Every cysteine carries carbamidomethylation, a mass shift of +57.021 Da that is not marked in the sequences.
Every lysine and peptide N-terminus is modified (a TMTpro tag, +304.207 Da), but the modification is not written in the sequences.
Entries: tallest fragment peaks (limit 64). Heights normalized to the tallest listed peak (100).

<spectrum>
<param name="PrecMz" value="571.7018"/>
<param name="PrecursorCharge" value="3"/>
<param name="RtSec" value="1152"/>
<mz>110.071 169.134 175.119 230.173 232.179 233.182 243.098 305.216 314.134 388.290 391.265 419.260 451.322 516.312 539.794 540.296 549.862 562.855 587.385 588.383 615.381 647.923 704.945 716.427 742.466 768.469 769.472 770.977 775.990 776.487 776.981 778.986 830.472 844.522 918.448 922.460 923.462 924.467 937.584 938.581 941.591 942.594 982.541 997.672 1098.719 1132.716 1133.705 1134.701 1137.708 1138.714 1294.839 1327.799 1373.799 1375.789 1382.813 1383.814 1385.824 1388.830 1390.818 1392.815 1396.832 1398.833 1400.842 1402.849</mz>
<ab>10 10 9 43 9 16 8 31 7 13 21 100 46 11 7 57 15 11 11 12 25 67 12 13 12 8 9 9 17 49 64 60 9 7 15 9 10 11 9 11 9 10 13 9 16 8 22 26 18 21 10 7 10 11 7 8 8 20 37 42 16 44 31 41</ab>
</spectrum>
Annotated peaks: y1 +K 451.322; y3 +NK 997.672; y4 +T 1098.719; y4^2+ 549.862; y6 +PV 1294.839; y6^2+ 647.923; b1 +N 419.260; b2 +P 516.312; b3 +V 615.381; b4 +T 716.427; b5 +N 830.472; a1 391.265; a3 587.385; PVTNK internal 844.522; intact tag 305.216
Possible sequences: {"NPVTNKK": 0.99}
Modifications: only the fixed ones
Elemental formula: C58[13C]21H136N14[15N]6O20
Theoretical neutral mass: 1712.0766 Da
Precursor error: +4.0 ppm
Intensity explained: 30%
Organism: Homo sapiens
Stretches of unproven order: none

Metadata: Organism: Homo sapiens. Sample conditions: material: cells. Protease used: trypsin. Fragmentation was done with HCD.